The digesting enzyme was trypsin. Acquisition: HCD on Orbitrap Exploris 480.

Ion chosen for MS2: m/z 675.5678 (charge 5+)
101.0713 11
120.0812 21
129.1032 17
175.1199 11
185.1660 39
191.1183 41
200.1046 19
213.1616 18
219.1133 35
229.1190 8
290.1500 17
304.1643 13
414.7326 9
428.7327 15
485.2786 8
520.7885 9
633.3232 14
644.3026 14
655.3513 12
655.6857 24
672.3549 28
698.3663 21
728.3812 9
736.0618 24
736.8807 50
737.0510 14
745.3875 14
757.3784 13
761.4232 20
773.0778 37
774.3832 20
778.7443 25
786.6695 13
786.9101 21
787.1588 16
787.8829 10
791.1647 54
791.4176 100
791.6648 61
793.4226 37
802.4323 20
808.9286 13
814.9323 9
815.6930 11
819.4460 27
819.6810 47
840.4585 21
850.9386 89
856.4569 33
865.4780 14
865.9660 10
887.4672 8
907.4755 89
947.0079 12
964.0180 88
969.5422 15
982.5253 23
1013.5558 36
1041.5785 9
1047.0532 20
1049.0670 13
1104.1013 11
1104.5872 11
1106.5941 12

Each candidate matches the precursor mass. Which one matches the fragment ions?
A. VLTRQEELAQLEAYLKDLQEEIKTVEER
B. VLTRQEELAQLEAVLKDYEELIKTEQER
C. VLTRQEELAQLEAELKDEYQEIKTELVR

Select A (VLTRQEELAQLEAYLKDLQEEIKTVEER). Number of matched b and y ions: 20 for A, 16 for B and 15 for C.

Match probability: 0.99
Peaks accounted for:
* 185.1660 = a2
* 856.4569 = b7
* 778.7443 = y19 3+
* 736.0618 = y18 3+
* 655.6857 = y16 3+ iso1
* 982.5253 = y16 2+
* 698.3663 = y17 3+
* 1047.0532 = y17 2+
* 761.4232 = y6
* 802.4323 = y20 3+
* 213.1616 = b2
* 428.7327 = b7 2+
* 969.5422 = b8
* 633.3232 = y5
* 865.4780 = y14 2+
* 808.9286 = y13 2+
* 1049.0670 = b18-NH3 2+
* 304.1643 = y2
* 655.3513 = y16 3+
* 947.0079 = y15 2+
* 175.1199 = y1
* 101.0713 = imm Q
* 520.7885 = b9 2+
* 485.2786 = b8 2+